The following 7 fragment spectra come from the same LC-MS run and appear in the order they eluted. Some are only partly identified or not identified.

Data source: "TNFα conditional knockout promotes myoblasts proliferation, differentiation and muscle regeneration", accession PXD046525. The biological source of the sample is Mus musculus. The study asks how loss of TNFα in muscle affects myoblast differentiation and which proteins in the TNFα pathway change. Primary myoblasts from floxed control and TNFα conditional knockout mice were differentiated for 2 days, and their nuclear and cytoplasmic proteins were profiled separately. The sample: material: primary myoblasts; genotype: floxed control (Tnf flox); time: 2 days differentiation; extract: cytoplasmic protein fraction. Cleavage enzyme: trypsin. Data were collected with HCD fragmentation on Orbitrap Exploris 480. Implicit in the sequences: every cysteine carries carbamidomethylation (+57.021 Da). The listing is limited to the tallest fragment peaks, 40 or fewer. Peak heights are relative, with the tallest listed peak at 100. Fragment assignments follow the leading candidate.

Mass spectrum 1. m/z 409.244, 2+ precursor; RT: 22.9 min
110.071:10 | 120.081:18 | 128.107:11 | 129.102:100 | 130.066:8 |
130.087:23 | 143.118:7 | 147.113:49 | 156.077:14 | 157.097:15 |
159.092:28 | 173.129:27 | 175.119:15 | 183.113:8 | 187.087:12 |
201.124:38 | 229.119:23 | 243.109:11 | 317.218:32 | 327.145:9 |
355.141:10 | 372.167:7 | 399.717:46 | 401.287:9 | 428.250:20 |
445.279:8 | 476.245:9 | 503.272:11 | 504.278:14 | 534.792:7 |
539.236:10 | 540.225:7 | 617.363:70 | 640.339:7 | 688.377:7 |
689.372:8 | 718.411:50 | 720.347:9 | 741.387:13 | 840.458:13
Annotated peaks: 175.119 is y1, 401.287 is y3, 617.363 is y5, 718.411 is y6, 201.124 is b2, 183.113 is b2-H2O, 173.129 is a2
Candidates:
- VTSELLR | 45%
- SLLDTLR | 10%
Another sequence also explains some of the peaks.

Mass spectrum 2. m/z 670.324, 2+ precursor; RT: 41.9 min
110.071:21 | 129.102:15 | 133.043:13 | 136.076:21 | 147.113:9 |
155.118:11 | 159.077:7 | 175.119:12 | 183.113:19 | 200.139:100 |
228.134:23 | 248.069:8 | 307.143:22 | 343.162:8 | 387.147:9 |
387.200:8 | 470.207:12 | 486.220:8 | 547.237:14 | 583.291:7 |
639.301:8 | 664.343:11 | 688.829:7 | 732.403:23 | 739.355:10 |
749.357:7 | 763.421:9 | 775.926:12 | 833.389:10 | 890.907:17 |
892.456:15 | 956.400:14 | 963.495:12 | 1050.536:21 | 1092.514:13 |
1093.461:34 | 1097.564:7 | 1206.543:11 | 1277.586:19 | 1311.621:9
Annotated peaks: none made
Candidates: not identified

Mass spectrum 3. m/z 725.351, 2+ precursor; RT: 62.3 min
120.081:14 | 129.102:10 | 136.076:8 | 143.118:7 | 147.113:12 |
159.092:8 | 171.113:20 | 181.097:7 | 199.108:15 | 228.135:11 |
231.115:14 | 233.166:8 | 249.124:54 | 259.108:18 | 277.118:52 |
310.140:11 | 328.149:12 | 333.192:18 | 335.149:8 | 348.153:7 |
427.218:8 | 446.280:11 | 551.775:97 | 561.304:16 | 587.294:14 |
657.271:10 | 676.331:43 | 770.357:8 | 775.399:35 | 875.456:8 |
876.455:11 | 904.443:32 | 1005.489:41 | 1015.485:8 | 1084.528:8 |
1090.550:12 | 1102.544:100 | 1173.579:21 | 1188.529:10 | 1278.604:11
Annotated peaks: none made
Candidates: no peptide assigned

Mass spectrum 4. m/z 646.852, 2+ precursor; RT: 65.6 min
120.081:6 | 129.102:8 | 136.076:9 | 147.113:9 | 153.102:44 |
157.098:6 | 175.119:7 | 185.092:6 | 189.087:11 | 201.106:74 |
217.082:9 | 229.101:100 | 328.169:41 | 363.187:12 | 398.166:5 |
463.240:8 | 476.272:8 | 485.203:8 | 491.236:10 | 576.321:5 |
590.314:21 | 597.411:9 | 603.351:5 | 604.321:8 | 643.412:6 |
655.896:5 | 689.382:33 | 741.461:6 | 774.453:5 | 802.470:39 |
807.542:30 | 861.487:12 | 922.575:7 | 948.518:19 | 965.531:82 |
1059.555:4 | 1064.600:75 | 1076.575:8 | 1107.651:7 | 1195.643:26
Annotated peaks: none made
Candidates: none found
Seems to contain ions of: SPGQDPIPIVLR (2+, m/z 646.37): 175.119 is y1, 185.092 is b2, 485.203 is b5, 597.411 is y5, 807.542 is y7, 922.575 is y8, 1107.651 is y10

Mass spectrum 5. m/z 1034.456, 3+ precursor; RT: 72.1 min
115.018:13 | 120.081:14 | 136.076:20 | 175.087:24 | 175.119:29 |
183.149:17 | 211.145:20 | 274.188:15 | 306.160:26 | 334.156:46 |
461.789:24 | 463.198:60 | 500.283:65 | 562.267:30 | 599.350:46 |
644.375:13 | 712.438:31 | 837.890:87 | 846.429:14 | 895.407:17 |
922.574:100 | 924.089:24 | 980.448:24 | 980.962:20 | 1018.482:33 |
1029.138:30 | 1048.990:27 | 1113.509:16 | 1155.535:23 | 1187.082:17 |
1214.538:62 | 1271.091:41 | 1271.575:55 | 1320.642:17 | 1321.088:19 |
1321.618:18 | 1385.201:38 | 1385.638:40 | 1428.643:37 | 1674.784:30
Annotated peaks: none made
Candidates: none found

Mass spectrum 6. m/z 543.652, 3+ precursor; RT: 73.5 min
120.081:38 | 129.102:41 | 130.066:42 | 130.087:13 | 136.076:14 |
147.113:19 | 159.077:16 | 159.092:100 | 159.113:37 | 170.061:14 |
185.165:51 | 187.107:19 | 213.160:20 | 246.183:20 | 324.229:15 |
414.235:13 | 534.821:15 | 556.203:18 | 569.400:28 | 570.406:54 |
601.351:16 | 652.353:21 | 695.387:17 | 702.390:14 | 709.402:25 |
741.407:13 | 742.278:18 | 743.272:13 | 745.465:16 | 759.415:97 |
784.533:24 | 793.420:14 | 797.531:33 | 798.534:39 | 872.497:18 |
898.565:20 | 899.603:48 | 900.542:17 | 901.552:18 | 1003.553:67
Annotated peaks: none made
Candidates: unknown

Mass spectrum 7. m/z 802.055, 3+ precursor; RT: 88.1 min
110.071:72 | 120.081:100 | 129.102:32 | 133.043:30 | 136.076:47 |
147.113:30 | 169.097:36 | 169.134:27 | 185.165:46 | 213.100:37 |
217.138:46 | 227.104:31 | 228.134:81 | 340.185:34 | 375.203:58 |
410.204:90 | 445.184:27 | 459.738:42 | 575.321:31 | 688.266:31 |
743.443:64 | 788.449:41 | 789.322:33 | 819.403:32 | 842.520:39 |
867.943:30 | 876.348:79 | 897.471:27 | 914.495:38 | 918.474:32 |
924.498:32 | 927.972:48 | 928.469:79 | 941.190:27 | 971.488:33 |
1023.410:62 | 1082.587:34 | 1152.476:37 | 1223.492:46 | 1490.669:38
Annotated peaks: none made
Candidates: unknown